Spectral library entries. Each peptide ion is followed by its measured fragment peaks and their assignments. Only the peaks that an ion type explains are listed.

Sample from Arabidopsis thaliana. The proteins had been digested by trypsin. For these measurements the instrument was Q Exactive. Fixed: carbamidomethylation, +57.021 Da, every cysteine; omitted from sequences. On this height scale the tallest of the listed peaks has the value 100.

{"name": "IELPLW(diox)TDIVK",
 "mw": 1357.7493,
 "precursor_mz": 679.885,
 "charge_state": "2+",
 "ms2": [[129.103,14,"y1-H2O"],[130.087,7,"y1-NH3"],[147.113,13,"y1"],[159.091,2,"imm W"],[183.150,26,"internal-LP-CO"],[185.166,8,"internal-IV-CO"],[211.145,19,"internal-LP"],[213.160,7,"internal-IV"],[215.141,51,"a2"],[243.135,100,"b2"],[246.181,3,"y2"],[330.168,3,"internal-TDI"],[356.220,2,"b3"],[429.216,16,"internal-PLW(diox)"],[474.292,3,"y4"],[493.271,7,"y8-H2O^2+"],[502.279,13,"y8^2+"],[575.342,30,"y5"],[645.292,10,"internal-PLW(diox)TD"],[758.375,11,"internal-PLW(diox)TDI"],[775.400,10,"y6-H2O"],[793.409,12,"y6"],[888.472,3,"y7-H2O"],[906.491,10,"y7"],[985.528,8,"y8-H2O"],[1003.554,51,"y8"],[1116.625,11,"y9"]]}
P(correct): 90%

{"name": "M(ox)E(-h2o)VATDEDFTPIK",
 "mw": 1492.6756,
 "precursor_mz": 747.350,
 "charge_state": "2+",
 "ms2": [[120.082,33,"imm F"],[129.103,17,"y1-H2O"],[130.087,19,"y1-NH3"],[147.114,42,"y1"],[171.113,3,"internal-VA"],[183.150,35,"internal-PI-CO"],[211.146,24,"internal-PI"],[231.081,14,"a2"],[259.076,13,"b2"],[260.198,9,"y2"],[312.194,3,"internal-TPI"],[339.239,3,"y3-H2O"],[357.251,100,"y3"],[358.142,4,"b3"],[429.182,4,"b4"],[458.300,16,"y4"],[530.227,4,"b5"],[587.353,3,"y5-H2O"],[605.364,11,"y5"],[645.256,23,"b6"],[738.335,13,"p-H2O^2+"],[774.295,12,"b7"],[849.434,9,"y7"],[889.330,76,"b8"],[964.454,3,"y8"],[1036.403,27,"b9"],[1109.449,19,"a10"],[1119.439,31,"b10-H2O"],[1136.535,5,"y10"],[1137.443,45,"b10"],[1235.620,8,"y11"],[1347.568,8,"b12"]]}
P(correct): 90%